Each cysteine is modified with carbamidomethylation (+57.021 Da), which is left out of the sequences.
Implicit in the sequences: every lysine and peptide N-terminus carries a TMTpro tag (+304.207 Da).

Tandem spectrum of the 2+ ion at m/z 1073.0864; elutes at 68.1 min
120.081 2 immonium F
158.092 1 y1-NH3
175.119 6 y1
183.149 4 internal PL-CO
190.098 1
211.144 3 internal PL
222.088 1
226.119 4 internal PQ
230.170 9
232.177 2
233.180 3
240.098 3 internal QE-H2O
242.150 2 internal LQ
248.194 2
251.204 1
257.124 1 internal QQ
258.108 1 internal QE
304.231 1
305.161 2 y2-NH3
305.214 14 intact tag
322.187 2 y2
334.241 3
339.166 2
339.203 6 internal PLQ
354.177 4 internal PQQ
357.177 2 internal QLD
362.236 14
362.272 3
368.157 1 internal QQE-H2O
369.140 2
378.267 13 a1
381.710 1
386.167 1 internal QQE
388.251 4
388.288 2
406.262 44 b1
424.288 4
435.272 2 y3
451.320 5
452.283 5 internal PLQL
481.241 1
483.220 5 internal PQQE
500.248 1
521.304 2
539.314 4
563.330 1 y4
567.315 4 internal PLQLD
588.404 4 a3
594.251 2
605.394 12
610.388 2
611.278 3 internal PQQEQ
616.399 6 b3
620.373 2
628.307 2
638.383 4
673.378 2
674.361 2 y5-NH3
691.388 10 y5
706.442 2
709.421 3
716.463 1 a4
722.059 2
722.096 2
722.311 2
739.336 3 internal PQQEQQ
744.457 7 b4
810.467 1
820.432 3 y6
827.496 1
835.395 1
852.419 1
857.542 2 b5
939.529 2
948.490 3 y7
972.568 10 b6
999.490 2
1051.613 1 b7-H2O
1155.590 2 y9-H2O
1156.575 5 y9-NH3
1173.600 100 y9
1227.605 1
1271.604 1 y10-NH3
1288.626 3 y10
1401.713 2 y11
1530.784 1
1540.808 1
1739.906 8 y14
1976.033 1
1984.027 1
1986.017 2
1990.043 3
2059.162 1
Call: TPLQLDPQQEQQLFR
Assignment confidence: confident
Elemental formula: C89[13C]7H154N24[15N]2O29
Theoretical neutral mass: 2144.1551 Da
Share of listed intensity explained: 72%
Bonds covered: 12 of 14
Protein: Growth arrest-specific 2 like 1 (Predicted), isoform CRA_b (Gas2l1, A6IKK5)
Location: 508-522
Precursor neutral mass: 2144.158 Da
Order not fixed by the main ion series: P2-L3, P7-Q8
Apparently also in the isolation window: FSVATQICNITPGK, charge 2, m/z 1072.61; its peaks: 451.320 -> y1, 539.314 -> b2, 605.394 -> y3, 638.383 -> b3, 706.442 -> y4, 709.421 -> b4, 810.467 -> b5

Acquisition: Organism: Rattus norvegicus. Conditions of this sample: material: whole brain. Protease: trypsin. Data were collected with HCD fragmentation on Orbitrap Fusion.